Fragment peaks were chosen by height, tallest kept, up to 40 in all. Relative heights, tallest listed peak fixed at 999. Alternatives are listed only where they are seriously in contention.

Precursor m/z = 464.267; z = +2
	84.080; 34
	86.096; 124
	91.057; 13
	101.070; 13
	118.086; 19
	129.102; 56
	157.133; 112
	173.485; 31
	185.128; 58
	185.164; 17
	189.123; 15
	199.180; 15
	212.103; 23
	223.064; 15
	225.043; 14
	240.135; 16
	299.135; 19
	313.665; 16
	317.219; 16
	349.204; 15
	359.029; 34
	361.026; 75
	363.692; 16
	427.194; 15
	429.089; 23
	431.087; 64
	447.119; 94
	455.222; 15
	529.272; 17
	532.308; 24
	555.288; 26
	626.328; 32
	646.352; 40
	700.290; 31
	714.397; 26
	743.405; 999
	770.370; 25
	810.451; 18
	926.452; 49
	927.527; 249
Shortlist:
1. ALPNSQKAV	99%
Modifications: none
Calculated mass: 926.5185 Da
Share of listed intensity explained: 74%
From protein: Transcription initiation factor IIE subunit beta (GTF2E2, P29084)
Location: 174-182
Protein's organism: Homo sapiens
Observed mass: 926.519 Da
Order taken from the database: A1-L2, S5-Q6
Assigned peaks:
	84.080; 34 immonium K-NH3
	86.096; 124 immonium L/I
	91.057; 13 n/a
	101.070; 13 immonium Q
	118.086; 19 y1
	129.102; 56 n/a
	157.133; 112 a2
	173.485; 31 n/a
	185.128; 58 b2
	185.164; 17 n/a
	189.123; 15 y2
	199.180; 15 n/a
	212.103; 23 internal PN
	223.064; 15 n/a
	225.043; 14 n/a
	240.135; 16 n/a
	299.135; 19 internal PNS
	313.665; 16 n/a
	317.219; 16 y3
	349.204; 15 n/a
	359.029; 34 n/a
	361.026; 75 n/a
	363.692; 16 y7-NH3++
	427.194; 15 internal PNSQ
	429.089; 23 n/a
	431.087; 64 n/a
	447.119; 94 n/a
	455.222; 15 n/a
	529.272; 17 n/a
	532.308; 24 y5
	555.288; 26 internal PNSQK
	626.328; 32 internal PNSQKA
	646.352; 40 y6
	700.290; 31 n/a
	714.397; 26 n/a
	743.405; 999 y7
	770.370; 25 n/a
	810.451; 18 b8
	926.452; 49 n/a
	927.527; 249 precursor

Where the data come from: Sample source (organism): Homo sapiens. Experimental condition: run type: fraction series; strain: SK-N-MC expressing HLA-A*02:01; material: cells; health: Ewing sarcoma; treatment: untreated; extract: HLA class I peptides (bb7.2 immunoprecipitation); fraction: 9. There was no protease digestion in this experiment. The mass spectrometer used for acquisition was Orbitrap Fusion.